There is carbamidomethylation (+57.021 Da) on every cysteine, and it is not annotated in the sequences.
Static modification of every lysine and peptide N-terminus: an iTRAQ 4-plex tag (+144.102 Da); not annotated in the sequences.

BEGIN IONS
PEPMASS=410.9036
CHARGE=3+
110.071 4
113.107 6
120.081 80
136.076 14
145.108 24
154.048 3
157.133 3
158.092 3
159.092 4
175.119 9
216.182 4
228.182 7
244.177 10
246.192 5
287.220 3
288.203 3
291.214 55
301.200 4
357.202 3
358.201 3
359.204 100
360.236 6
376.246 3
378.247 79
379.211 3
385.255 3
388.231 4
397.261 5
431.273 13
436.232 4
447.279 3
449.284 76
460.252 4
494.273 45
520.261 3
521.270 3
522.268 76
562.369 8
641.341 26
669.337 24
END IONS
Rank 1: VDYFIASK
Conf.: confident
Mass error: -0.8 ppm
Intensity explained: 87%
Bond coverage: 7 of 7
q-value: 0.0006
Source protein: Translocation protein SEC62 (Sec62, Q8BU14)
Location: 44-51
Taxon: Mus musculus
Residues whose order the peaks leave open: none
Assignments: 291.21 y1 | 378.25 y2 | 449.28 y3 | 562.37 y4 | 494.27 y7++ | 244.18 b1 | 359.20 b2 | 522.27 b3 | 669.34 b4 | 360.24 y2-H2O | 431.27 y3-H2O | 216.18 a1 | 641.34 a4 | 120.08 Imm-F | 136.08 Imm-Y | 145.11 cleaved tag

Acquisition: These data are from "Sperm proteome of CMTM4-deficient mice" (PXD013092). Taxon: Mus musculus. Sample details: material: sperm; itraq mix: Cmtm4 knockout and wild type. For digestion, trypsin was used. Spectrometer: Q Exactive.